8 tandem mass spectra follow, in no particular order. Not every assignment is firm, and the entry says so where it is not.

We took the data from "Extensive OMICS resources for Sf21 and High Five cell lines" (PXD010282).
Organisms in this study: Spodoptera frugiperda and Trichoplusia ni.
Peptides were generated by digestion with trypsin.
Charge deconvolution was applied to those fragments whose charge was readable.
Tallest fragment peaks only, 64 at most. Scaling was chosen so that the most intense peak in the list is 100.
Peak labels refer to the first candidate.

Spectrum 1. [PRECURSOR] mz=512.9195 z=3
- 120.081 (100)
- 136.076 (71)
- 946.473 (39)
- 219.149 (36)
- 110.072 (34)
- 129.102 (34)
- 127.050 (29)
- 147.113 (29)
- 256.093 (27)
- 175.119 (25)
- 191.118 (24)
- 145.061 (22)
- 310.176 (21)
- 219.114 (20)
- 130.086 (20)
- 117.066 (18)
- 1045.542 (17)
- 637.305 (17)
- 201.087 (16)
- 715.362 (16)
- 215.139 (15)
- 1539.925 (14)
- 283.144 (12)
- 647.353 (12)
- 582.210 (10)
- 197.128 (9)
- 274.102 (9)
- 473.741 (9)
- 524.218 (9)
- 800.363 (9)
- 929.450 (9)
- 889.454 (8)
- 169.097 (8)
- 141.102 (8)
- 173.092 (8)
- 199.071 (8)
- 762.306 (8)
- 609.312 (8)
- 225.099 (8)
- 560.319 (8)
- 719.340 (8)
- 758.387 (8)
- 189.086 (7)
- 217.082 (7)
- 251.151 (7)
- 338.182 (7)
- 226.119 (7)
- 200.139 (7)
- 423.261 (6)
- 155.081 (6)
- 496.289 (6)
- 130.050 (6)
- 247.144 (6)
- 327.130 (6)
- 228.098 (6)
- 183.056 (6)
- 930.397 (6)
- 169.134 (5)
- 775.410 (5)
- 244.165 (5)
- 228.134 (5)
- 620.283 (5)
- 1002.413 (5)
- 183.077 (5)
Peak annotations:
110.072  immonium H
117.066  a2
120.081  immonium F
127.050  b2-H2O
129.102  y1-H2O
130.086  y1-NH3
136.076  immonium Y
145.061  b2
147.113  y1
173.092  int(EA-CO)
183.077  int(EA-H2O)
189.086  int(SE-CO)
191.118  int(AF-CO)
199.071  int(SE-H2O)
201.087  int(EA)
217.082  int(SE)
219.114  int(AF)
219.149  int(FV-CO)
225.099  int(SH)
247.144  int(FV)
251.151  int(HI)
256.093  b3-H2O
274.102  b3
310.176  y2
327.130  b4-H2O
338.182  int(SHI)
423.261  y3
473.741  y8(2+)
560.319  y4
647.353  y5
758.387  y6-NH3
775.410  y6
889.454  y7
929.450  y8-NH3
946.473  y8
1045.542  y9
Sequence: GSEAFVGNQSHIYK [very high]
Modified residues: none
Molecular formula: C68H101N19O22
Mass error: -0.1 ppm
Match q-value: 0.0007

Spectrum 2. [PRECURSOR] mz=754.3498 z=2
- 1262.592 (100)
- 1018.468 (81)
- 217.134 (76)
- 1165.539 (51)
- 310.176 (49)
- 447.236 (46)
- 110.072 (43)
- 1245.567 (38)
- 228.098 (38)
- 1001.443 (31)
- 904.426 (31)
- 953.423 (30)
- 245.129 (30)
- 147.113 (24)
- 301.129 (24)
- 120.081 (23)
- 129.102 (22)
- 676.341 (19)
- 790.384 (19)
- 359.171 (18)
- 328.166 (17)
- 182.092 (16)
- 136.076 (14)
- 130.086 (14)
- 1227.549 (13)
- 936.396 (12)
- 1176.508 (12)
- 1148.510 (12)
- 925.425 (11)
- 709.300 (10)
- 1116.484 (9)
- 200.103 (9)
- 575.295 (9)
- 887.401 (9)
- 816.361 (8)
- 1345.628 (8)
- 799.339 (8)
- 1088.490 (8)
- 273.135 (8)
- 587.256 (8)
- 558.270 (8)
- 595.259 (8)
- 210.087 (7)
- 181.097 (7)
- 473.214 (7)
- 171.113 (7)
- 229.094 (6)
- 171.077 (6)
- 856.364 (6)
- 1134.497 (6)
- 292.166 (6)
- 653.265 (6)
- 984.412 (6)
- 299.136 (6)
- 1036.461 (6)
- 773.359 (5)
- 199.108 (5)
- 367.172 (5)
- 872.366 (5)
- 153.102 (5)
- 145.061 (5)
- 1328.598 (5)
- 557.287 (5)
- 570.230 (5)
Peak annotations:
110.072  immonium H
120.081  immonium F
129.102  y1-H2O
130.086  y1-NH3
136.076  immonium Y
145.061  b2
147.113  y1
171.113  int(TP-CO)
181.097  int(TP-H2O)
199.108  int(TP)
217.134  int(PF-CO)
228.098  b3-H2O
229.094  int(NN)
245.129  int(PF)
273.135  int(HY-CO)
292.166  y2-H2O
301.129  int(HY)
310.176  y2
359.171  int(PFN)
367.172  int(TQH)
447.236  y3
473.214  int(PFNN)
557.287  y4-H2O
558.270  y4-NH3
575.295  y4
587.256  int(PFNNN)
676.341  y5
773.359  y6-NH3
790.384  y6
887.401  y7-NH3
904.426  y7
1001.443  y8-NH3
1018.468  y8
1148.510  y9-NH3
1165.539  y9
1245.567  y10-NH3
1262.592  y10
1345.628  y11-H2O
Sequence: GSTPFNNNTQHYK [very high]
Modified residues: none
Molecular formula: C65H94N20O22
Mass error: -0.1 ppm
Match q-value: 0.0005
Protein's organism: Spodoptera frugiperda

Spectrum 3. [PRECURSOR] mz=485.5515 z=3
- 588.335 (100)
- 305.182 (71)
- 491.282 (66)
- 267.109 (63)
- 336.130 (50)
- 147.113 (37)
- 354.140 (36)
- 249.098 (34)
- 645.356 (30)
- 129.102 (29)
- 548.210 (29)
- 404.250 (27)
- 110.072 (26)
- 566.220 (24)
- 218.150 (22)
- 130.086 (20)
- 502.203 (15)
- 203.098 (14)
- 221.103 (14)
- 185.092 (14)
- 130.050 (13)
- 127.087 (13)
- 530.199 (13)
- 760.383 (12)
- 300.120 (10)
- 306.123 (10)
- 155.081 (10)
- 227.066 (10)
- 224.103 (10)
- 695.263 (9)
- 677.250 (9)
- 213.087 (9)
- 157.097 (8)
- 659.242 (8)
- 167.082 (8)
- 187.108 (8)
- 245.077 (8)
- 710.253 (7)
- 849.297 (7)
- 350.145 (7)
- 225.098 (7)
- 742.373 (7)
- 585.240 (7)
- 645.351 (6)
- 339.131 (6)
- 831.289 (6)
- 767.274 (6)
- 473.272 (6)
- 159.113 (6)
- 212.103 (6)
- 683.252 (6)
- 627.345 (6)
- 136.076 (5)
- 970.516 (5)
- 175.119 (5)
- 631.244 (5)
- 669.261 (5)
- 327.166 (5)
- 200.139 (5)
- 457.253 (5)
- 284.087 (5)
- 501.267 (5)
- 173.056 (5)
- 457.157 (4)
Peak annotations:
110.072  immonium H
127.087  int(GP-CO)
129.102  y1-H2O
130.086  y1-NH3
147.113  y1
155.081  int(GP)
157.097  int(SP-CO)
159.113  int(SV-CO)
167.082  int(SP-H2O)
173.056  int(DG)
185.092  int(SP)
187.108  int(SV)
200.139  y2-H2O
213.087  int(PD)
218.150  y2
225.098  int(HS)
227.066  int(DE-H2O)
245.077  int(DE)
249.098  b2-H2O
267.109  b2
300.120  int(SPD)
305.182  y3
336.130  b3-H2O
339.131  b6-H2O(2+)
354.140  b3
404.250  y4
457.157  int(PDED)
473.272  y5-H2O
491.282  y5
548.210  b5-H2O
566.220  b5
588.335  y6
627.345  y7-H2O
645.356  y7
677.250  b6-H2O
695.263  b6
742.373  y8-H2O
760.383  y8
849.297  b8-H2O
Sequence: EHSPDEDGPSVSAK [very high]
Modified residues: none
Molecular formula: C59H91N17O26
Mass error: +0.4 ppm
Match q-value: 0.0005

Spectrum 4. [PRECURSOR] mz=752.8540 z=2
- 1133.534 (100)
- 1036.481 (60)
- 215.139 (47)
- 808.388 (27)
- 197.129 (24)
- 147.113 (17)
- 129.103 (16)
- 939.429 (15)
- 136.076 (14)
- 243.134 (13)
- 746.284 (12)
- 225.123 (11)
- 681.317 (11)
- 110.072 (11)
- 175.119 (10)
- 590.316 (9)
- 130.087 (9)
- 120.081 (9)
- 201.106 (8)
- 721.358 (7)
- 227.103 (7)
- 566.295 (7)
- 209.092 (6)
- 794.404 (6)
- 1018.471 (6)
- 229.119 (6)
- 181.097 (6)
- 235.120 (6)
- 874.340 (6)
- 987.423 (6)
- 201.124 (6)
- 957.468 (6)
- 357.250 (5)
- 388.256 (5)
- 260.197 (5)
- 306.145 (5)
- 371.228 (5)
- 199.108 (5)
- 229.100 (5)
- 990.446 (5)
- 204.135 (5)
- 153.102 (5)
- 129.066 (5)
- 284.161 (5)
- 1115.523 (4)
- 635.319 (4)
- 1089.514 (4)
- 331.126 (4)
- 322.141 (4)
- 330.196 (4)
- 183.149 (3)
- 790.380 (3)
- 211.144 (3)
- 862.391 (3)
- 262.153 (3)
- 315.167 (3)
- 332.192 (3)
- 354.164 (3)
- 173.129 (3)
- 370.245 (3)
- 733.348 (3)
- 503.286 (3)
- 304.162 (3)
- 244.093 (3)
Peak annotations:
129.103  y1-H2O
130.087  y1-NH3
147.113  y1
199.108  int(EP-CO)
201.106  int(PM-CO)
209.092  int(EP-H2O)
215.139  a2
225.123  b2-H2O
227.103  int(EP)
229.100  int(PM)
243.134  b2
244.093  int(DQ)
260.197  y2
331.126  int(SDQ)
354.164  b3-H2O
370.245  y3-H2O
371.228  y3-NH3
388.256  y3
503.286  y4
590.316  y5
721.358  y6
790.380  y7-H2O
808.388  y7
939.429  y8
1018.471  y9-H2O
1036.481  y9
1115.523  y10-H2O
1133.534  y10
Sequence: EIEPPMSMSDQLK [very high]
Modified residues: none
Molecular formula: C63H105N15O23S2
Mass error: -1.0 ppm
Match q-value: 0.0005
Protein's organism: Spodoptera frugiperda

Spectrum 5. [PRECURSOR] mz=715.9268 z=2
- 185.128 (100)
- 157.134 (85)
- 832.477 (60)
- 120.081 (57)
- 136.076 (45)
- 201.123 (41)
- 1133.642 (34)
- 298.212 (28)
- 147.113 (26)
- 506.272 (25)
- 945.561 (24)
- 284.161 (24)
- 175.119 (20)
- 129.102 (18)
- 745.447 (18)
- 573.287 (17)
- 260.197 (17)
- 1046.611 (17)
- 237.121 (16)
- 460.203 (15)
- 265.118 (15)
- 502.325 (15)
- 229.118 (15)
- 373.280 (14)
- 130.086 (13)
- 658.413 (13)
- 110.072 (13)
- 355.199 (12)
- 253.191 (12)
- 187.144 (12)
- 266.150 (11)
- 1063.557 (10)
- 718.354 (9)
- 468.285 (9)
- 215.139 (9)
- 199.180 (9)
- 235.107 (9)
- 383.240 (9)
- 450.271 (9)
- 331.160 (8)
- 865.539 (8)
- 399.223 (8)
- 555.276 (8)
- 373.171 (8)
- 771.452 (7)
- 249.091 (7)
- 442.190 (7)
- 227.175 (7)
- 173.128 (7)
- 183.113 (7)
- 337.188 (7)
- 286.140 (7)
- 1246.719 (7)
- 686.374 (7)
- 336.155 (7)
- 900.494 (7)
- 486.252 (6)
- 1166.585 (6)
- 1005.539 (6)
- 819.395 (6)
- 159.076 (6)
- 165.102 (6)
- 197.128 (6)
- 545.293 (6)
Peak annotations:
129.102  y1-H2O
130.086  y1-NH3
147.113  y1
157.134  a2
173.128  int(LS-CO)
183.113  int(LS-H2O)
185.128  b2
187.144  int(TI-CO)
197.128  int(TI-H2O)
199.180  int(LL-CO)
201.123  int(LS)
215.139  int(TI)
227.175  int(LL)
229.118  int(VE)
260.197  y2
286.140  int(GVE)
298.212  b3
331.160  int(SSGV)
373.171  int(SGVE)
373.280  y3
399.223  int(GVEI)
468.285  b5-H2O
502.325  y4
658.413  y6
745.447  y7
832.477  y8
945.561  y9
1046.611  y10
1133.642  y11
1246.719  y12
Sequence: ALLSTISSGVEIIK [very high]
Modified residues: none
Molecular formula: C64H115N15O21
Mass error: -0.1 ppm
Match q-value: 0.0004

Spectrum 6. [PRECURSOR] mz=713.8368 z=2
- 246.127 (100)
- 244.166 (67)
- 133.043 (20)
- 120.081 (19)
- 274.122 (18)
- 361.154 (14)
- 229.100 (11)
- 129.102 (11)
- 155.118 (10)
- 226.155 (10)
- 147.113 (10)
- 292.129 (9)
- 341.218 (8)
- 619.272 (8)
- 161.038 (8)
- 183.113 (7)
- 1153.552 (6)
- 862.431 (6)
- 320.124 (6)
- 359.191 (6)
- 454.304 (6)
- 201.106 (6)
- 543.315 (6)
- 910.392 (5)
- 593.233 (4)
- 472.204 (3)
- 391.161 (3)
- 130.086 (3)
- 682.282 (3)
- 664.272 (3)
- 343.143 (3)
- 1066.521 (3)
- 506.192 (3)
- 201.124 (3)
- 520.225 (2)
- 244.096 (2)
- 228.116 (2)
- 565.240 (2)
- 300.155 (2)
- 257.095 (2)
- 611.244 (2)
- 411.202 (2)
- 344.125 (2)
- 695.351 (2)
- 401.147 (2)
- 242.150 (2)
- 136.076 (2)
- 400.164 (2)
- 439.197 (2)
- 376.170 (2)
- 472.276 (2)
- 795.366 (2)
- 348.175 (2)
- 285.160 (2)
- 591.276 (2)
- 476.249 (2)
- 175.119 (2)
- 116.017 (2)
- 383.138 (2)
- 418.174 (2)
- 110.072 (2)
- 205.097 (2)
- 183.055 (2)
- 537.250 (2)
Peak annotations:
120.081  immonium F
129.102  y1-H2O
130.086  y1-NH3
133.043  a1
147.113  y1
183.113  int(LS-H2O)
201.124  int(LS)
205.097  int(GF)
226.155  y2-H2O
244.166  y2
246.127  a2
274.122  b2
292.129  int(SGF)
300.155  int(DAL)
320.124  int(FGD)
343.143  b3-H2O
359.191  y3
361.154  b3
391.161  int(FGDA)
400.164  b4-H2O
418.174  b4
439.197  int(SGFF)
472.276  y4
537.250  a5
543.315  y5
565.240  b5
862.431  y8
1066.521  y10
1153.552  y11
Sequence: C(cam)LSGFFGDALDPK [very high]
Modified residues: carbamidomethylation on C1
Molecular formula: C64H95N15O20S
Mass error: -0.6 ppm
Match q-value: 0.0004

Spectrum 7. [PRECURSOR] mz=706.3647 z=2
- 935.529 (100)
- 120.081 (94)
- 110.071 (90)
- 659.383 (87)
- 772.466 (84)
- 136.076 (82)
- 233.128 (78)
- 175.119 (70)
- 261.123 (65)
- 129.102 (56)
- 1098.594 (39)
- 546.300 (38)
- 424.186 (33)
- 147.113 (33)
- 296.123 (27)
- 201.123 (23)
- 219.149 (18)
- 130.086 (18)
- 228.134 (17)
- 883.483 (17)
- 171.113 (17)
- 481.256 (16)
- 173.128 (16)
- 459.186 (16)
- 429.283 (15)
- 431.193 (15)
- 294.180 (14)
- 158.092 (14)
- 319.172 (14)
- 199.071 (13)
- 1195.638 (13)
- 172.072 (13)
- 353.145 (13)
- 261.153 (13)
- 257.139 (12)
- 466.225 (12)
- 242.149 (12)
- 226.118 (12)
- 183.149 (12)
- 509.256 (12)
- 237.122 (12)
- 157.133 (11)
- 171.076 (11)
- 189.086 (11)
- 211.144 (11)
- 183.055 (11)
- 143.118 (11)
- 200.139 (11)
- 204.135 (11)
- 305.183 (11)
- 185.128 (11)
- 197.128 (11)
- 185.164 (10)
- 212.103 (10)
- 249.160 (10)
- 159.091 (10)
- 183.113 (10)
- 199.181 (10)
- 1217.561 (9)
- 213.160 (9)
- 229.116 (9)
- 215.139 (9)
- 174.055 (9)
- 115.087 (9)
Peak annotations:
136.076  immonium Y
158.092  y1-NH3
175.119  y1
189.086  a2
199.071  b2-H2O
296.123  b3-H2O
319.172  y3
424.186  int(PYY)
459.186  b4-H2O
546.300  y5
659.383  y6
772.466  y7
935.529  y8
1098.594  y9
1195.638  y10
Sequence: ESPYYILNLGSR [very high]
Modified residues: none
Molecular formula: C64H98N16O20
Mass error: +0.4 ppm
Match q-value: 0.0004

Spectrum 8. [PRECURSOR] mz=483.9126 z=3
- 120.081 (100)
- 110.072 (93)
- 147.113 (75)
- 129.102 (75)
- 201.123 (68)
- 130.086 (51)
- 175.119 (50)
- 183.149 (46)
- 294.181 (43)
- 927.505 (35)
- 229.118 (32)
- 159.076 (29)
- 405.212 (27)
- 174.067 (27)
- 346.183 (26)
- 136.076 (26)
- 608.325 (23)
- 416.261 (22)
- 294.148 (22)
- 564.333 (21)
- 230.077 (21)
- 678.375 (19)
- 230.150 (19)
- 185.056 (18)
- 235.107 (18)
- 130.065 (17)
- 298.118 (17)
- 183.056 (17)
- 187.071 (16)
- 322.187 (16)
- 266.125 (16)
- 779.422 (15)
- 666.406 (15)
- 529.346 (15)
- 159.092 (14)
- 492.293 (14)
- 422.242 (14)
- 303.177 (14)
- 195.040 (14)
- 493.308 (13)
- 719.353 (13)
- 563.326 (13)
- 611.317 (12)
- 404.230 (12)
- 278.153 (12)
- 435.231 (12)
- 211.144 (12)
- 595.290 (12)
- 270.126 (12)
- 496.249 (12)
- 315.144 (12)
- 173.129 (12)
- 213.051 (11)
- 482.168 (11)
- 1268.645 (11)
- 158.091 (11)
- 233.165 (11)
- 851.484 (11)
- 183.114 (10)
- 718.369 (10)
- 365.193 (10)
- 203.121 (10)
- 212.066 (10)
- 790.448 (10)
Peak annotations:
110.072  immonium H
120.081  immonium F
129.102  y1-H2O
130.086  y1-NH3
147.113  y1
201.123  a2
229.118  b2
278.153  y2
365.193  int(VHQ)
611.317  y5
Sequence: VEM(ox)VHQVFSVMK [low] or VEMVHQVFSVM(ox)K [very low]
Same sequence; the site is what is uncertain.